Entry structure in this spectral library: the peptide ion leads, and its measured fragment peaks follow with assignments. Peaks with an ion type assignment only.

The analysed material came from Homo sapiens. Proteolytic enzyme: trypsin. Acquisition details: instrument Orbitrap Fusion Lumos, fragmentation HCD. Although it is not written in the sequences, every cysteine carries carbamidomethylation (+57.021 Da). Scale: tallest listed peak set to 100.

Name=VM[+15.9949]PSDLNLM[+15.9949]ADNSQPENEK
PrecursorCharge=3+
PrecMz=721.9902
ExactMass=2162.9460
129.102[3%] y1-H2O
147.112[4%] y1
219.079[3%] internal M[+15.9949]A
227.102[5%] internal PE
247.110[27%] b2
258.144[4%] y2-H2O
276.155[5%] y2
300.118[13%] internal PSD
308.650[5%] y5++
341.145[8%] internal PEN
373.171[4%] y3-NH3
390.198[13%] y3
413.202[7%] internal PSDL
470.187[9%] internal PENE
482.224[3%] b5-CH4SO
519.240[4%] y4
527.245[16%] internal PSDLN
546.222[5%] b5
595.307[3%] b6-CH4SO
598.282[4%] y5-H2O
599.267[7%] y5-NH3
616.292[100%] y5
640.329[9%] internal PSDLNL
659.305[9%] b6
726.339[4%] y6-H2O
727.327[9%] y6-NH3
744.352[5%] y6
756.324[4%] b7-NH3
773.348[31%] b7
831.382[15%] y7
869.407[3%] b8-NH3
886.431[12%] b8
927.426[8%] y17-CH4SO++
945.425[16%] y8
950.421[4%] y17-H2O++
950.915[12%] y17-NH3++
959.425[18%] y17++
1033.468[4%] b9
1043.429[5%] y9-NH3
1060.452[18%] y9
1087.474[3%] b10-NH3
1114.464[8%] y10-NH3
1131.488[29%] y10
1214.525[5%] y11-CH4SO
1261.500[3%] y11-NH3
1278.523[10%] y11
Confidence: 99%

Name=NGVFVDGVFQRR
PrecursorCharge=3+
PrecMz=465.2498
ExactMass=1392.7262
112.087[1%] immonium R-NH3
120.080[27%] immonium F
129.102[6%] internal GV-CO
144.076[6%] a2
157.097[1%] internal GV
172.071[16%] b2
175.118[7%] y1
219.149[12%] internal VF-CO
243.145[2%] a3
247.143[4%] internal VF
253.129[2%] b3-H2O
254.113[3%] b3-NH3
271.139[7%] b3
272.123[2%] internal VDG
303.676[2%] y4++
304.165[1%] internal GVF
375.204[2%] y9+++
381.721[48%] y6++
419.191[1%] internal FVDG
439.235[24%] y7++
442.251[3%] y3-NH3
459.245[4%] precursor-H2O+++
488.769[27%] y8++
553.791[2%] y9-NH3++
562.303[100%] y9++
589.320[11%] y4-NH3
611.837[14%] y10++
640.348[21%] y11++
688.388[1%] y5-NH3
745.409[7%] y6-NH3
762.435[2%] y6
860.435[12%] y7-NH3
877.461[2%] y7
959.504[3%] y8-NH3
1106.572[1%] y9-NH3
Confidence: 99%

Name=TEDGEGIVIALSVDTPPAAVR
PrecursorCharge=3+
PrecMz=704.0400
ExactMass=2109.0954
159.113[8%] internal SV-CO
175.119[10%] y1
185.128[7%] internal IA
187.108[6%] internal SV
203.103[17%] a2
213.159[5%] internal IV
231.098[17%] b2
302.135[6%] internal SVD
305.688[29%] y6++
345.224[4%] y3
346.125[6%] b3
359.121[5%] internal DGEG
404.720[4%] y8-H2O++
513.315[26%] y5
514.179[5%] b5-H2O
532.189[5%] b5
571.201[6%] b6-H2O
589.212[5%] b6
593.343[5%] y6-NH3
610.368[100%] y6
674.300[7%] a7
684.286[12%] b7-H2O
702.295[22%] b7
711.416[67%] y7
783.353[16%] b8-H2O
801.363[32%] b8
808.433[15%] y8-H2O
826.443[95%] y8
896.437[8%] b9-H2O
907.501[7%] y9-H2O
914.448[20%] b9
925.510[23%] y9
967.478[10%] b10-H2O
985.486[22%] b10
994.531[14%] y10-H2O
1012.543[48%] y10
1098.574[7%] b11
1107.620[6%] y11-H2O
1125.626[14%] y11
1167.590[10%] b12-H2O
1178.648[7%] y12-H2O
1196.663[9%] y12
1291.736[4%] y13-H2O
1309.749[4%] y13
Confidence: 99%